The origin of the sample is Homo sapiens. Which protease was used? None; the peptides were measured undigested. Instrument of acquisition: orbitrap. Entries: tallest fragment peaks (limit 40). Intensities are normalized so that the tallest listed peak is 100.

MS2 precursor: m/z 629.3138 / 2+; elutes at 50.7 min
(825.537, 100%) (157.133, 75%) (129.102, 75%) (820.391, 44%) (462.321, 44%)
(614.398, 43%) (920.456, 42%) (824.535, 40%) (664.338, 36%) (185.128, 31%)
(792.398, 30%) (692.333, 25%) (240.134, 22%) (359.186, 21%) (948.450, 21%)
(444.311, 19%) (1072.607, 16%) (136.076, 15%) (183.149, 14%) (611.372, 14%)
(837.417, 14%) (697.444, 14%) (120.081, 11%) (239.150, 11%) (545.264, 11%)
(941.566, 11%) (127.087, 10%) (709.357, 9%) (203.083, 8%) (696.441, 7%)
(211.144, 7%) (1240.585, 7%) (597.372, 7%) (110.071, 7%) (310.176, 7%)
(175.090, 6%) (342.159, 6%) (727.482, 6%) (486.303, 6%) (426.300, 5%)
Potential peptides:
#1 AMRWFQQKY (prob. 99%)
Calculated mass: 1256.6124 Da | Error: +0.5 ppm | Explained intensity: 32% | Backbone bonds with an ion: 6 of 8 | Protein's organism: Homo sapiens | Neutral mass: 1256.613 Da | Residues the ladder does not order: A1-M2, K8-Y9
Peak assignments:
imm. F: 120.081
imm. Y: 136.076
a2: 175.090
b2: 203.083
y2: 310.176
b3-NH3: 342.159
b3: 359.186
b4: 545.264
a5: 664.338
b5: 692.333
a6: 792.398
b6: 820.391
a7: 920.456
b7: 948.450